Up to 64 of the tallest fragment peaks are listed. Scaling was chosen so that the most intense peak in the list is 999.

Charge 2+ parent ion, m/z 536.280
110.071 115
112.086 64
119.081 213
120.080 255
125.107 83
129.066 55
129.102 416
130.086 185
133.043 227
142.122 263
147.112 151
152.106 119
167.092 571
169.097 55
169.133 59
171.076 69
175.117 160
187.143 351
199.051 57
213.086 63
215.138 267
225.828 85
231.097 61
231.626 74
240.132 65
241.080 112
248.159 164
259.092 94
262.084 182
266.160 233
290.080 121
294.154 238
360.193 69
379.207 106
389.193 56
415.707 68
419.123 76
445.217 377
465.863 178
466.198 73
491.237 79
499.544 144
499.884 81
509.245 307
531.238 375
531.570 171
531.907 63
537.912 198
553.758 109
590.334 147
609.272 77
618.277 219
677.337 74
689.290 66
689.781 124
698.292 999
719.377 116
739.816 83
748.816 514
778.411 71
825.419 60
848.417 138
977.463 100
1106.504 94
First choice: (cam)-HVTNPAFTK
Certainty: 45%
Alternative assignments: H(cam)VTNPAFTK (prob. 25%)
The fragments leave the site open.
Measured neutral mass: 1070.545 Da
Interpreted peaks (best match): 167.092 a1, 129.102 y1-H2O, 509.245 b4, 120.080 immonium F, 294.154 b2, 266.160 a2, 130.086 y1-NH3, 248.159 y2, 147.112 y1, 110.071 immonium H, 491.237 b4-H2O, 677.337 b6, 778.411 y7

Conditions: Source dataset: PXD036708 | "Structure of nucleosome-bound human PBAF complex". The sample was sourced from Homo sapiens. Recorded for this sample: strain: Expi293F; material: purified recombinant PBAF complex bound to acetylated nucleosome; treatment: DSS cross-linking with ADP-BeF3. Digestion was done with trypsin. Spectra were acquired by HCD fragmentation; the instrument was Q Exactive.